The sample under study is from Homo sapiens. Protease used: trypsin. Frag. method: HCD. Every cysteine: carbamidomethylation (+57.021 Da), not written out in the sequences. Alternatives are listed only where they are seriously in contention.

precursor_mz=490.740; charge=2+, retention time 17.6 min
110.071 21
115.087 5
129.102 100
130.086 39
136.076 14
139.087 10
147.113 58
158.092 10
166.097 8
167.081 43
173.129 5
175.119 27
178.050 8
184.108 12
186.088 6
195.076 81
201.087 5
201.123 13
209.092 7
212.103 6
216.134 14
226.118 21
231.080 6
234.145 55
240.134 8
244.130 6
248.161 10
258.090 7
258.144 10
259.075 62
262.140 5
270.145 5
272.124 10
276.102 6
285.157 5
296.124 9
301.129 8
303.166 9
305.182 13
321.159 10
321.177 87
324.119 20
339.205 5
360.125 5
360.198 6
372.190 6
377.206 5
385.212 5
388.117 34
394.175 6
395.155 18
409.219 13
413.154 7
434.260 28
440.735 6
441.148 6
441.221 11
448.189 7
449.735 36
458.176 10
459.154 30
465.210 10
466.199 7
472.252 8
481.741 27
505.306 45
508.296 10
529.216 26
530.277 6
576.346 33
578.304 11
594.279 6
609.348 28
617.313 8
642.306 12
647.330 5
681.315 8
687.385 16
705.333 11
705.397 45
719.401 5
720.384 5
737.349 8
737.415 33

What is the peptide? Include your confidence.
QM[Oxidation]EAALSSK - almost certain

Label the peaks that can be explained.
y1-H2O = 129.102, y1-NH3 = 130.086, y1 = 147.113, b2-CH4SO = 212.103, y2-H2O = 216.134, y2 = 234.145, b2-H2O = 258.090, b2-NH3 = 259.075, int EAA = 272.124, b2 = 276.102, y3-H2O = 303.166, y3 = 321.177, b3-NH3 = 388.117, y4 = 434.260, b4-NH3 = 459.154